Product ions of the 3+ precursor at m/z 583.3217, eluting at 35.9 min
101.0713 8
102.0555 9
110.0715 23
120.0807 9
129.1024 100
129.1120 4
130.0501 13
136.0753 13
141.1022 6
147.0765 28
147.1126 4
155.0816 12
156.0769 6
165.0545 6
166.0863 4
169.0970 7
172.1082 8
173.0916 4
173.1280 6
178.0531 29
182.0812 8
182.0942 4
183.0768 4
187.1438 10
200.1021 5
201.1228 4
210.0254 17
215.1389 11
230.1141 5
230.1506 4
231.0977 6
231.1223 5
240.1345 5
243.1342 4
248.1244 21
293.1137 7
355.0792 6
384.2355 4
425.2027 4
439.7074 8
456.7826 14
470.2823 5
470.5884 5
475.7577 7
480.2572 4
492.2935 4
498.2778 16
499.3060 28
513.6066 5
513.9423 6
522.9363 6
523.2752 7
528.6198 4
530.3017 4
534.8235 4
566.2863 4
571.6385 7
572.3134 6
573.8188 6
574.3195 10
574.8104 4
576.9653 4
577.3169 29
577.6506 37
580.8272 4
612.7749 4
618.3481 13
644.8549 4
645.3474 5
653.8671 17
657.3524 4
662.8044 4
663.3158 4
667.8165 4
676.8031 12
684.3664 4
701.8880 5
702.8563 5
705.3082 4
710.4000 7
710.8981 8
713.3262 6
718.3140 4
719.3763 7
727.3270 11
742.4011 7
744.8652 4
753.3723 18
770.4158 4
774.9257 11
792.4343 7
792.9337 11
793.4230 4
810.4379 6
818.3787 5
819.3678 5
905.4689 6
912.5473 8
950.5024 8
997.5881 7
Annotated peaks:
y1 147.0765
y2 248.1244
y8 912.5473
y8++ 456.7826
y11++ 618.3481
y12++ 653.8671
y13++ 710.4000
y14++ 774.9257
y15++ 810.4379
b2 200.1021
y1-NH3 130.0501
y2-H2O 230.1141
y2-NH3 231.0977
y10-H2O++ 580.8272
y12-H2O++ 644.8549
y12-NH3++ 645.3474
y13-NH3++ 701.8880
b2-H2O 182.0942
b2-NH3 183.0768
b4-NH3 425.2027
b8-H2O 818.3787
b8-NH3 819.3678
b12-NH3++ 657.3524
b14-NH3++ 742.4011
b15-H2O++ 792.4343
b15-NH3++ 792.9337
a1 101.0713
a2 172.1082
parent-H2O+++ 577.3169
parent-NH3+++ 577.6506
immonium E 102.0555
immonium H 110.0715
immonium R 129.1120
y13++ isotope 710.8981
ID: QAEIAGHEPRIKAVTQ
How sure: 0.99
Mods: none
Error: +3.2 ppm
Explained intensity: 38%
Cleavages seen: 8 of 15
Taxon: Homo sapiens
Observed mass: 1746.943 Da
Peptide ends: one end was not made by the enzyme

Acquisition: Material from Homo sapiens was analysed. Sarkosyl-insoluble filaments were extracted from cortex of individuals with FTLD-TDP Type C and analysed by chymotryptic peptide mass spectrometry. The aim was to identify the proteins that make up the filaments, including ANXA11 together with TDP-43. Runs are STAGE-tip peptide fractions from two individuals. Recorded for this sample: material: prefrontal cortex, sarkosyl-insoluble filament extract; clinical group: FTLD-TDP type C; extract: sarkosyl-insoluble, chymotrypsin digest; fraction: 3. Protein digestion was performed with chymotrypsin. MS instrument: Q Exactive Plus | fragmentation: HCD.